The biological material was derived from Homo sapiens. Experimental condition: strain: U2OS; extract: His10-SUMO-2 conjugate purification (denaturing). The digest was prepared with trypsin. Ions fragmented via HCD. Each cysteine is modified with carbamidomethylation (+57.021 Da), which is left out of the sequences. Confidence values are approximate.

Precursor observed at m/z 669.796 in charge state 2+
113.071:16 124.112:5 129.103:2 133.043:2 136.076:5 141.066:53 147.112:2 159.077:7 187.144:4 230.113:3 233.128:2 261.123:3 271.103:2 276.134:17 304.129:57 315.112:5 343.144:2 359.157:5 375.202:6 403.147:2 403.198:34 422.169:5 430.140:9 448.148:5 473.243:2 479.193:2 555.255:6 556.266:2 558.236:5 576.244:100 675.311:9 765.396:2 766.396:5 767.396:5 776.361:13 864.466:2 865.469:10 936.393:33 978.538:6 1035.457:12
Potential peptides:
  [Carbamyl]-PYVCTVPGCDK | secure
PTMs: carbamylation on the N-terminus
Theoretical neutral mass: 1337.5744 Da
Cleavages seen: 9 of 10
Measured neutral mass: 1337.577 Da
Residues whose order the peaks leave open: C9-D10
Peak labels:
113.071 → a1
129.103 → y1-H2O
133.043 → Imm-C(cam)
136.076 → Imm-Y
141.066 → b1
147.112 → y1
276.134 → a2
304.129 → b2
315.112 → int PGC
375.202 → a3
403.198 → b3
422.169 → y3
430.140 → int PGCD
479.193 → y4
558.236 → y5-H2O
576.244 → y5
675.311 → y6
776.361 → y7
936.393 → y8
1035.457 → y9